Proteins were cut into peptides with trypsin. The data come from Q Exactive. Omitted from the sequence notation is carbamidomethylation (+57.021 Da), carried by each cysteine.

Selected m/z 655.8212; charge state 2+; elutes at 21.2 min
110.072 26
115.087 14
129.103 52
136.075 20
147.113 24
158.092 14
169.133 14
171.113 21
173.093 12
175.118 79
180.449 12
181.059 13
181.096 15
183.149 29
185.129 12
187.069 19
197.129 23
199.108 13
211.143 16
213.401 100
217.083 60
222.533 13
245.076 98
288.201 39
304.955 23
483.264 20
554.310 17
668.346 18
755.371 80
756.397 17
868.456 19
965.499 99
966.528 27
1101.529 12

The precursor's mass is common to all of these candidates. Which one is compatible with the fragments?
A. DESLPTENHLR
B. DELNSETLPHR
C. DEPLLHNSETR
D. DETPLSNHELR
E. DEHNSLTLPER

Candidate D. Matched ions (b and y): 4 for A, 2 for B, 2 for C, 9 for D and 2 for E.

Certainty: 0.99
Matched peaks:
- y8, 965.50
- b2, 245.08
- y6, 755.37
- y1, 175.12
- a2, 217.08
- y2, 288.20
- int(PL-CO), 183.15
- imm H, 110.07
- int(TP-CO), 171.11
- y8(2+), 483.26
- y7, 868.46
- y5, 668.35
- y4, 554.31
- int(PL), 211.14
- int(TP-H2O), 181.10
- y1-NH3, 158.09
- int(TP), 199.11